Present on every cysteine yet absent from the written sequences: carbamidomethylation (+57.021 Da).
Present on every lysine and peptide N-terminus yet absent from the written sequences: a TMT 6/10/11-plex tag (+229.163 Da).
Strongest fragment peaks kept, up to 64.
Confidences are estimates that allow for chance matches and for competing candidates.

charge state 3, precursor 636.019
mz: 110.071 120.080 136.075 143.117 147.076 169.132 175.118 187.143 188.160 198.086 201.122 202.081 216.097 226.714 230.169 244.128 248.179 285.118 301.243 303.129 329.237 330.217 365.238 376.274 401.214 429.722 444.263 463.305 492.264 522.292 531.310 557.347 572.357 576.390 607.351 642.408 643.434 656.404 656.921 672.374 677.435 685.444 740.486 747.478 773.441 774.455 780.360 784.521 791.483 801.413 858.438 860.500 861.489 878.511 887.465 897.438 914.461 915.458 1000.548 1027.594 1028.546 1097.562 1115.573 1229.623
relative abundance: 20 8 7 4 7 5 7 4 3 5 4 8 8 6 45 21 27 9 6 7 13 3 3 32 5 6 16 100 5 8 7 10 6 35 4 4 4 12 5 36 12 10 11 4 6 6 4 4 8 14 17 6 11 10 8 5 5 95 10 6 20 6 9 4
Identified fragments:
ion	m/z
y1 +K	376.274
y2 +S	463.305
y3 +I	576.390
y4 +T	677.435
y5 +N	791.483
y6 +S	878.511
b1 +V	329.237
b2 +D	444.263
b3 +I	557.347
b4 +D	672.374
b5 +E	801.413
b6 +G	858.438
b7 +G	915.458
b8 +I	1028.546
b9 +S	1115.573
b10 +N	1229.623
y4-H2O^2+	330.217
y5-NH3	774.455
y6-H2O	860.500
y6-NH3	861.489
b9-H2O	1097.562
a1	301.243
a7	887.465
a8	1000.548
NT-H2O internal	198.086
IS internal	201.122
SN internal	202.081
NT internal	216.097
SNT-H2O internal	285.118
SNT internal	303.129
tag ion	230.169
Match: VDIDEGGISNTISK 0.99
Calculated mass: 1905.0461 Da; Measured neutral mass: 1905.035 Da; Order not shown by the fragments: none

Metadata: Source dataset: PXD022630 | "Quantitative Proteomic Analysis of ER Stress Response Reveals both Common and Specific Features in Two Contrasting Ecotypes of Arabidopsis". Species of origin: Arabidopsis thaliana. The proteins were cleaved with trypsin. Setup: Q Exactive, HCD.